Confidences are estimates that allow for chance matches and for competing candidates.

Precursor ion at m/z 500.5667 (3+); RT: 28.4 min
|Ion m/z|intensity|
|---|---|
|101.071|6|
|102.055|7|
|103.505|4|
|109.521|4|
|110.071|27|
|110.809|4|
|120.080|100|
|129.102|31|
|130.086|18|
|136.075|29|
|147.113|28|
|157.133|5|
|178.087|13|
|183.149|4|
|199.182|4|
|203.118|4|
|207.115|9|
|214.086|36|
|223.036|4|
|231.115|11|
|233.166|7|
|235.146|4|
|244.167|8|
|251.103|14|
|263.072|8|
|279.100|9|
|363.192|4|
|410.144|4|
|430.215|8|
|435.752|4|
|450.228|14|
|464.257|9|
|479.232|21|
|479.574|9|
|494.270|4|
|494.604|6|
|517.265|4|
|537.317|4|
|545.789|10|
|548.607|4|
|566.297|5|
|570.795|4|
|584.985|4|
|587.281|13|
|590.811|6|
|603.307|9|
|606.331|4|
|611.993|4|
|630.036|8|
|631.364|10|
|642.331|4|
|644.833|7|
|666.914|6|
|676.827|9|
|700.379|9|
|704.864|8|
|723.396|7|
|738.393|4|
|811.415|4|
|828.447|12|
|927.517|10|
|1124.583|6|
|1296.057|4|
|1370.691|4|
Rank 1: FM[Oxidation]DYVQLHSTDK - 0.99
Elemental formula: C66H98N16O22S | Mass error: +1.4 ppm | Share of listed intensity explained: 49% | From protein: SH3 and multiple ankyrin repeat domains protein 3 (SHANK3, Q9BYB0) | Protein positions: 194-205 | Taxon: Homo sapiens | Observed mass: 1498.678 Da | Residues the ladder does not order: T10-D11
Assigned peaks: imm(Q) at 101.071, imm(H) at 110.071, imm(F) at 120.080, y1-NH3 at 130.086, imm(Y) at 136.075, y1 at 147.113, b2-CH4SO at 231.115, y3 at 363.192, b3 at 410.144, y4 at 450.228, y8++ at 464.257, y9++ at 545.789, y5 at 587.281, y10++ at 603.307, y11++ at 676.827, y6 at 700.379, y7-NH3 at 811.415, y7 at 828.447, y8 at 927.517

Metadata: Sample source (organism): Homo sapiens. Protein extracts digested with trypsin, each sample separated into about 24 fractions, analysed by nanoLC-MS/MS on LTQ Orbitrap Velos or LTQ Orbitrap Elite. Digestion of the proteins employed trypsin. Ion dissociation was performed by HCD.